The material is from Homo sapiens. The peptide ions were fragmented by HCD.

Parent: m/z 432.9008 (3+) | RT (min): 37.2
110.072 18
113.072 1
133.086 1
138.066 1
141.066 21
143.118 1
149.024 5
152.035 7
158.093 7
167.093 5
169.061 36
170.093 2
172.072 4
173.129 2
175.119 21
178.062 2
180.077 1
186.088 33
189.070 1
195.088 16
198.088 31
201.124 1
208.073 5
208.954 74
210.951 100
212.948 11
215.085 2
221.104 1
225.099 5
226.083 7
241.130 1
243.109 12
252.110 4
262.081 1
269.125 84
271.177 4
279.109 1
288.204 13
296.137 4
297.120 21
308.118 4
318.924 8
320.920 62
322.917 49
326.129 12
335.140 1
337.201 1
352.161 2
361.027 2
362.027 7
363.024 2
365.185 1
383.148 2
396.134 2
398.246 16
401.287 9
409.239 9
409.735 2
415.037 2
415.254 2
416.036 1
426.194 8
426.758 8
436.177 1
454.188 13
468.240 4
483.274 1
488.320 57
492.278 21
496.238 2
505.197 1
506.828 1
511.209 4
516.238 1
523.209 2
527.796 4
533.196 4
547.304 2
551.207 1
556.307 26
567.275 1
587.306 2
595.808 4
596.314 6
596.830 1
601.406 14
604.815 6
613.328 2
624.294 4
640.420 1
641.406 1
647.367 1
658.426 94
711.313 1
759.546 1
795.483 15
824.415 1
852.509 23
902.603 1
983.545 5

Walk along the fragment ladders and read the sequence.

The precursor at m/z 432.9008 with charge 3+ has a neutral mass of 1295.681 Da.

y series, C-terminal residue first, counted from water plus a proton (19.018):
y1 175.119: +156.101 = R
y2 288.204: +113.085 = L/I
y3 401.287: +113.083 = L/I
y4 488.320: +87.033 = S
y5 601.406: +113.086 = L/I
y6 658.426: +57.020 = G
y7 795.483: +137.057 = H
y8 852.509: +57.026 = G
y9 983.545: +131.036 = M
Spacing between the final y ion and MH+: 313.14 = a gap of unknown composition

b series | from N-terminus | start H+ (1.007):
b2 186.088: +185.081 = a gap, perhaps A + N, or G + Q
b3 243.109: +57.021 = G

Joining the ladders at b 243.109 and y 983.545: 71.04 = A

Putting the steps together: [185.081 Da]GAMGHGLSLLR. This is not a full sequence. Each L may be isoleucine.

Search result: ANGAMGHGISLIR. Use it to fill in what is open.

The gap of 185.081 is AN, calculated 185.080.
Peptide mass: 1295.677 Da (calculated).

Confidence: 99%
Identified fragments: 175.119: y(1); 288.204: y(2); 401.287: y(3); 488.320: y(4); 601.406: y(5); 658.426: y(6); 795.483: y(7); 398.246: y(7)++; 852.509: y(8); 426.758: y(8)++; 983.545: y(9); 492.278: y(9)++; 527.796: y(10)++; 556.307: y(11)++; 613.328: y(12)++; 186.088: b(2); 243.109: b(3); 271.177: y(2)-NH3; 640.420: y(6)-H2O; 483.274: y(9)-H2O++; 547.304: y(11)-H2O++; 604.815: y(12)-NH3++; 169.061: b(2)-NH3; 225.099: b(3)-H2O; 226.083: b(3)-NH3; 296.137: b(4)-H2O; 297.120: b(4)-NH3; 158.093: a(2); 167.093: internal-GH-CO; 172.072: internal-NG; 173.129: internal-IS-CO; 189.070: internal-MG; 195.088: internal-GH; 201.124: internal-IS; 252.110: internal-GHG; 326.129: internal-MGH; 383.148: internal-MGHG; 110.072: immonium H